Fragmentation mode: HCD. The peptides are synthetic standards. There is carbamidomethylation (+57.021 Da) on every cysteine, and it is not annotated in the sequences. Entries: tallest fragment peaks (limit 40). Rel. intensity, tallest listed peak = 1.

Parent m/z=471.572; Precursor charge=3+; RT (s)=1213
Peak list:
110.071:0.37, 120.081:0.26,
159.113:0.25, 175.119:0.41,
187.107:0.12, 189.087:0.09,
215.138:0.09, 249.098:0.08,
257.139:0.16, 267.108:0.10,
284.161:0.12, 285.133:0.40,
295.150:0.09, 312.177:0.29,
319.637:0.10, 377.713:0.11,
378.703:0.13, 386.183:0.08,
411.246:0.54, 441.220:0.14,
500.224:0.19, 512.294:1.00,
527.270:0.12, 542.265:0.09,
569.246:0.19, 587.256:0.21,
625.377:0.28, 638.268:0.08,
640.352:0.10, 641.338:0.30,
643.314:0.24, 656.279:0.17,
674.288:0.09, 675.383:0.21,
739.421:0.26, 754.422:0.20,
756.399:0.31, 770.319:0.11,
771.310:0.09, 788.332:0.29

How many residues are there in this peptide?
12 amino acid residues.

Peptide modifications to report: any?
No, none.

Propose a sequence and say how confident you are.
- HFTNSSNLTVHR	99%

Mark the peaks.
110.071 [imm(H)], 120.081 [imm(F)], 175.119 [y1], 215.138 [int(LT)], 257.139 [a2], 285.133 [b2], 295.150 [y2-NH3], 312.177 [y2], 386.183 [b3], 411.246 [y3], 500.224 [b4], 512.294 [y4], 542.265 [b10-H2O^2], 569.246 [b5-H2O], 587.256 [b5], 625.377 [y5], 656.279 [b6-H2O], 674.288 [b6], 739.421 [y6], 770.319 [b7-H2O], 771.310 [b7-NH3], 788.332 [b7]